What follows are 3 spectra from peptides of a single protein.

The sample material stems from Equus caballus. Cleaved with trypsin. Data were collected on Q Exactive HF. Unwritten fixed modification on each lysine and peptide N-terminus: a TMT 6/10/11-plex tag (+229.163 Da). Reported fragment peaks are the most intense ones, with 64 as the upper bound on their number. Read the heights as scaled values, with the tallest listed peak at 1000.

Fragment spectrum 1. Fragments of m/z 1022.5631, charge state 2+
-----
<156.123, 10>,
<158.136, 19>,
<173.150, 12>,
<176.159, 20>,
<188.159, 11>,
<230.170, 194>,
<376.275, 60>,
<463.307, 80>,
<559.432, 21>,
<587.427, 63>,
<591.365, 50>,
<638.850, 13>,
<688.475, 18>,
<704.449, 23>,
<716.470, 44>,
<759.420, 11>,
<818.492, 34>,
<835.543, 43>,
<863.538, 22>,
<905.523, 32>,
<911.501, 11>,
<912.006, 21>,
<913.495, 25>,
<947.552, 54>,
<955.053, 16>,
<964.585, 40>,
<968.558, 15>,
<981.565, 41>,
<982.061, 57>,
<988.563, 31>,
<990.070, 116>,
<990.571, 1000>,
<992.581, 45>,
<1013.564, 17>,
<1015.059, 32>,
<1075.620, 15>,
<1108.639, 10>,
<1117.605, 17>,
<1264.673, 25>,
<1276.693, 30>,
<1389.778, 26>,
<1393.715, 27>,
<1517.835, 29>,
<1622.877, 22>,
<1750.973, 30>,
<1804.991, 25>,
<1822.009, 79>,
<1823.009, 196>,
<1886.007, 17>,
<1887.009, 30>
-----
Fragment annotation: 376.275 y1 +K; 463.307 y2 +S; 591.365 y3 +Q; 704.449 y4 +L; 818.492 y5 +N; 905.523 y6 +S; 587.427 b1 +K; 716.470 b2 +E; 863.538 b3 +F; 992.581 b4 +E; 988.563 y7-CH4SO; 1117.605 y8-CH4SO; 1264.673 y9-CH4SO; 1393.715 y10-CH4SO; 1075.620 b5-CH4SO; 1276.693 b7-CH4SO; 1389.778 b8-CH4SO; 1517.835 b9-CH4SO; 559.432 a1; 688.475 a2; 835.543 a3; 964.585 a4; 990.571 precursor-CH4SO 2+; 1013.564 precursor-H2O 2+; 230.170 cleaved tag
Top hit: KEFEM[Oxidation]SNLQSK (prob. 0.99)

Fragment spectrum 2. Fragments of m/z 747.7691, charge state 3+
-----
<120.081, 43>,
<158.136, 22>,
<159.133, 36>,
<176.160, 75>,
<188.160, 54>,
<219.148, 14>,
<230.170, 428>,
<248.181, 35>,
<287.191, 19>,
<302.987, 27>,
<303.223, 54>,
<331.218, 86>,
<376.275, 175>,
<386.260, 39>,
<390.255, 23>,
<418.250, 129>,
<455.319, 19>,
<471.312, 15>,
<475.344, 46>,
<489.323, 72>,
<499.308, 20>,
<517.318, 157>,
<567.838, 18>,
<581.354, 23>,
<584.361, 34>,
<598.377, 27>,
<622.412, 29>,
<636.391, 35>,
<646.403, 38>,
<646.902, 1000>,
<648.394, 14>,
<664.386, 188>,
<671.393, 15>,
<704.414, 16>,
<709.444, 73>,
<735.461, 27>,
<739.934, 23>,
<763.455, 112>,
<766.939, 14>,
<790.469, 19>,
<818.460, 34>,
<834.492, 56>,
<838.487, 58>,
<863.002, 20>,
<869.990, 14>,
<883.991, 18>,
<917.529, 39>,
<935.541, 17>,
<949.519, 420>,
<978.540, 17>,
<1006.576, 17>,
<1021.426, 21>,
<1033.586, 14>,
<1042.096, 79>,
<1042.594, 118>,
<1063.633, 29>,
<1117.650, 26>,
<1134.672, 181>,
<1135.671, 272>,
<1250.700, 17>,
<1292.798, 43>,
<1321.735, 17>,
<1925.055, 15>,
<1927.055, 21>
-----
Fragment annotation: 376.275 y1 +K; 475.344 y2 +V; 622.412 y3 +F; 709.444 y4 +S; 838.487 y5 +E; 598.377 y6 2+ +K; 1292.798 y7 +P; 646.902 y7 2+; 704.414 y8 2+ +D; 739.934 y9 2+ +A; 863.002 y11 2+ +FV; 331.218 b1 +T; 418.250 b2 +S; 517.318 b3 +V; 664.386 b4 +F; 763.455 b5 +V; 834.492 b6 +A; 949.519 b7 +D; 766.939 b10 2+ +PKE; 883.991 b12 2+ +SF; 499.308 b3-H2O; 303.223 a1; 390.255 a2; 489.323 a3; 636.391 a4; 735.461 a5; 455.319 internal PK; 584.361 internal PKE; 671.393 internal PKES; 818.460 internal PKESF; 917.529 internal PKESFV; 120.081 immonium F; 230.170 cleaved tag
Top hit: TSVFVADPKESFVK (prob. 0.99)

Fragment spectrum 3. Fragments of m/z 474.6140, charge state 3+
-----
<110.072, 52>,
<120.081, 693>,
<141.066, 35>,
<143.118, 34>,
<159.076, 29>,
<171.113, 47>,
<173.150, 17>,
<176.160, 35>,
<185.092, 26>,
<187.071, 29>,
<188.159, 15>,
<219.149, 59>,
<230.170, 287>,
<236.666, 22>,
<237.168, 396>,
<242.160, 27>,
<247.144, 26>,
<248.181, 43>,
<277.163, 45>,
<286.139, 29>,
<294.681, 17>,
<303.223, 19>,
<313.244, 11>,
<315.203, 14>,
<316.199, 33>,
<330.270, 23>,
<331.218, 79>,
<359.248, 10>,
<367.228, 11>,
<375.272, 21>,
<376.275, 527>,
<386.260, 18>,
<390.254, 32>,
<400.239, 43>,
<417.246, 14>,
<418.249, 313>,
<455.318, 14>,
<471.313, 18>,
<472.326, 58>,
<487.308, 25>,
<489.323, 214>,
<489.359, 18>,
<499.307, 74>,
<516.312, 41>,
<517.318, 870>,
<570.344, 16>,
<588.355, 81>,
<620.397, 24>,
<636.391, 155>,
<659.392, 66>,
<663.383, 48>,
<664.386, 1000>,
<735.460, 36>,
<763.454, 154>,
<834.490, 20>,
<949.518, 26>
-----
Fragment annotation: 376.275 y1 +K; 237.168 y2 2+ +P; 588.355 y3 +D; 294.681 y3 2+; 659.392 y4 +A; 331.218 b1 +T; 418.249 b2 +S; 517.318 b3 +V; 664.386 b4 +F; 763.454 b5 +V; 834.490 b6 +A; 949.518 b7 +D; 359.248 y1-NH3; 455.318 y2-H2O; 570.344 y3-H2O; 400.239 b2-H2O; 499.307 b3-H2O; 303.223 a1; 390.254 a2; 489.323 a3; 636.391 a4; 735.460 a5; 143.118 internal VA-CO; 159.076 internal AD-CO; 171.113 internal VA; 187.071 internal AD; 219.149 internal VF-CO; 247.144 internal VF; 286.139 internal VAD; 417.246 internal VFVA; 120.081 immonium F; 230.170 cleaved tag
Top hit: TSVFVADPK (prob. 0.99)

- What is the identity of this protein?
  Myosin-1 (MYH1, Q8MJV0).